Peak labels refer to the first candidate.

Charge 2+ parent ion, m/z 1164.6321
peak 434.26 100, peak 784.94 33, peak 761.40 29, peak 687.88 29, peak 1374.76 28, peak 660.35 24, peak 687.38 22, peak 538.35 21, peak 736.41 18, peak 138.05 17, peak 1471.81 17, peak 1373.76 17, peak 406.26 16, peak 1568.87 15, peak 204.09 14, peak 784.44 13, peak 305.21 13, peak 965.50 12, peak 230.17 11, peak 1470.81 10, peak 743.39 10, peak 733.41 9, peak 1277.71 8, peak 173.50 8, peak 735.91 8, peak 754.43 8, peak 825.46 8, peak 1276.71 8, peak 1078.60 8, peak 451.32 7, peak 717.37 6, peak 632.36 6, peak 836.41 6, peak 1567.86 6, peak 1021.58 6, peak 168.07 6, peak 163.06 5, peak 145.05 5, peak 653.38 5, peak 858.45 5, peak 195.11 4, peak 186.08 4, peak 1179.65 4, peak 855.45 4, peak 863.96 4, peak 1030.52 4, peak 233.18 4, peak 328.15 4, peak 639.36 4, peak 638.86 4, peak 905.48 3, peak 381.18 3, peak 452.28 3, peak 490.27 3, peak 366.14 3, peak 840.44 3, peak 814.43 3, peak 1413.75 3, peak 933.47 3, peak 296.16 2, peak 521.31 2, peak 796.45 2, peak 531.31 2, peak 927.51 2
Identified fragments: 195.11 PP internal | 296.16 TPP internal | 305.21 tag ion | 328.15 PET internal | 406.26 a1 | 434.26 b1 | 451.32 y1 | 490.27 PPPPT internal | 531.31 b2 | 538.35 y2 | 632.36 a3 | 638.86 y10(2+) | 639.36 y10(2+) M+1 | 653.38 y3 | 660.35 b3 | 687.38 y11(2+) | 687.88 y11(2+) M+1 | 733.41 a4 | 735.91 y12(2+) | 736.41 y4-H2O | 743.39 b4-H2O | 754.43 y4 | 761.40 b4 | 784.44 y13(2+) | 825.46 y5 | 840.44 b5-H2O | 858.45 b5 | 1021.58 y7 | 1078.60 y8 | 1179.65 y9 | 1276.71 y10 | 1277.71 y10 M+1 | 1373.76 y11 | 1374.76 y11 M+1 | 1470.81 y12 | 1471.81 y12 M+1 | 1567.86 y13
Putative IDs: {"[TMTpro]-EPETPPPPTGPVATDSK[TMTpro]": 0.99}
Formula: C91[13C]14H168N20[15N]4O34
Monoisotopic mass: 2327.2506 Da
Cleavages seen: 15 of 16
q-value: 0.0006
Order taken from the database: P11-V12

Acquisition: Taxon: Rattus norvegicus. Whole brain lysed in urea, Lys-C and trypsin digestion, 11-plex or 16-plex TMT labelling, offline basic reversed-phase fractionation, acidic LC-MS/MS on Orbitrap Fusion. The sample: material: whole brain. Proteins were proteolysed with trypsin. Peptides were fragmented with HCD and the spectra were recorded on Orbitrap Fusion.